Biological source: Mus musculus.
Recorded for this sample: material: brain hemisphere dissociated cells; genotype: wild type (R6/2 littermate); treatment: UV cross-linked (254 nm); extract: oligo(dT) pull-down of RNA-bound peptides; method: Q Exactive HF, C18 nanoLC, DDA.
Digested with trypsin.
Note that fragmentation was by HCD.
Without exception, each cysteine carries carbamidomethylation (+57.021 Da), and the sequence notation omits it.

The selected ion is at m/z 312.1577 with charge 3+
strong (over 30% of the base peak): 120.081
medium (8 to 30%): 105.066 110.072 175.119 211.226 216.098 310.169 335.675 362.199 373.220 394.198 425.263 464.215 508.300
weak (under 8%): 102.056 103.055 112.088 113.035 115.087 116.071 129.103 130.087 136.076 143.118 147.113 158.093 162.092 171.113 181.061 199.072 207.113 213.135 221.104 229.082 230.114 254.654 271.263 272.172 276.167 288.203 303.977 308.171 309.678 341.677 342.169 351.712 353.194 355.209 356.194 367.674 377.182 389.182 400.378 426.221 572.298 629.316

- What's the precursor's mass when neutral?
  The calculation (m/z − 1.00728) × 3 returns 933.451 Da.

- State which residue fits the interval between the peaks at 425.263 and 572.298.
  Taking the difference yields 147.035, in agreement with methionine (M) with oxidation, residue mass 147.035.

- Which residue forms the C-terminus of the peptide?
  It is arginine (R).

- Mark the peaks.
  [(120.081, "imm F"), (175.119, "y1"), (508.300, "y4-CH4SO"), (394.198, "y6++"), (362.199, "y6-CH4SO++"), (216.098, "int SQ"), (110.072, "imm H"), (425.263, "y3"), (288.203, "y2"), (572.298, "y4"), (342.169, "y5-NH3++"), (207.113, "a2"), (158.093, "y1-NH3"), (112.088, "imm R-NH3"), (213.135, "y3++")]

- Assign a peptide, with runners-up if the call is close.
  FSQM[Oxidation]HLR
P(correct): 98%